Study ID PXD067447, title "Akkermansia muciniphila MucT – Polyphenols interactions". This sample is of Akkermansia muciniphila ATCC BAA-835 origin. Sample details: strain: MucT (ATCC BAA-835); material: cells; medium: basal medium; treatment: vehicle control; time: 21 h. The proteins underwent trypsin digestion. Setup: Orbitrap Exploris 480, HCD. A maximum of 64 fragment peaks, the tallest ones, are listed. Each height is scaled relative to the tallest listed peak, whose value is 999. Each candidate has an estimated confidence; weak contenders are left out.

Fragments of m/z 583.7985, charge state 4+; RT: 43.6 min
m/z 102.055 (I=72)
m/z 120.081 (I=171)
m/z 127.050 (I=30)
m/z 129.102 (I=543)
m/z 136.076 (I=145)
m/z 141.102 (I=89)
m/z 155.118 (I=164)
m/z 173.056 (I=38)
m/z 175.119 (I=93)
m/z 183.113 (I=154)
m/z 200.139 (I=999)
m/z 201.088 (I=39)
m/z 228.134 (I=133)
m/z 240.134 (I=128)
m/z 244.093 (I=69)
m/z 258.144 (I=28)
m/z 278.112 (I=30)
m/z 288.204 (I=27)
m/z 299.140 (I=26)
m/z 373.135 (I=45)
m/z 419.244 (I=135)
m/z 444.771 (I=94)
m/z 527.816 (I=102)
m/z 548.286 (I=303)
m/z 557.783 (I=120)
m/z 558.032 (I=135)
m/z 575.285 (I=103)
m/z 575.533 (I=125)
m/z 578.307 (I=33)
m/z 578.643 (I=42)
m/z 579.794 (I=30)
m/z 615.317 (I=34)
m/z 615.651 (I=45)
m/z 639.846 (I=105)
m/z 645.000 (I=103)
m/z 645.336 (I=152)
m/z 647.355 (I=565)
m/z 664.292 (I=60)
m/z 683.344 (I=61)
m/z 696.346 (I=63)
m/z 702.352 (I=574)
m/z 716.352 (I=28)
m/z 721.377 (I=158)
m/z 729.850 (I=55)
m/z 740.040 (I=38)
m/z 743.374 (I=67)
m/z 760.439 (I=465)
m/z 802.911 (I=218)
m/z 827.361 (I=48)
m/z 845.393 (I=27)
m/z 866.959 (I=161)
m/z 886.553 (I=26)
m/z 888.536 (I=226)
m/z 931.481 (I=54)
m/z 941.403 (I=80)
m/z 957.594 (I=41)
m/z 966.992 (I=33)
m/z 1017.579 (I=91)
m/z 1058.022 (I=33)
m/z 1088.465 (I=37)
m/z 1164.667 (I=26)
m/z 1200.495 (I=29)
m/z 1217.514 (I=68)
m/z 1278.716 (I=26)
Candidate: NIGDAEKYYNFEKIVEMIR (0.99)
Modifications: none | Formula: C105H162N26O32S | Calculated mass: 2331.1569 Da | Mass error: +3.4 ppm | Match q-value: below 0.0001 | Protein match: alpha-L-fucosidase (Amuc_0392, B2UNB9) | Position in protein: 219-237 | Species: Akkermansia muciniphila | Precursor neutral mass: 2331.165 Da | Order taken from the database: N10-F11
Peak identities: [(175.119, "y1"), (288.204, "y2"), (419.244, "y3"), (548.286, "y4"), (647.355, "y5"), (760.439, "y6"), (888.536, "y7"), (444.771, "y7++"), (1017.579, "y8"), (639.846, "y10++"), (721.377, "y11++"), (802.911, "y12++"), (866.959, "y13++"), (578.307, "y13+++"), (931.481, "y14++"), (966.992, "y15++"), (645.000, "y15+++"), (683.344, "y16+++"), (702.352, "y17+++"), (740.040, "y18+++"), (228.134, "b2"), (200.139, "a2"), (173.056, "int GD"), (201.088, "int AE"), (240.134, "int EK-H2O"), (244.093, "int GDA"), (258.144, "int EK"), (278.112, "int YN"), (373.135, "int GDAE"), (102.055, "Imm-E"), (120.081, "Imm-F"), (136.076, "Imm-Y"), (578.643, "y13+++ iso1"), (645.336, "y15+++ iso1")]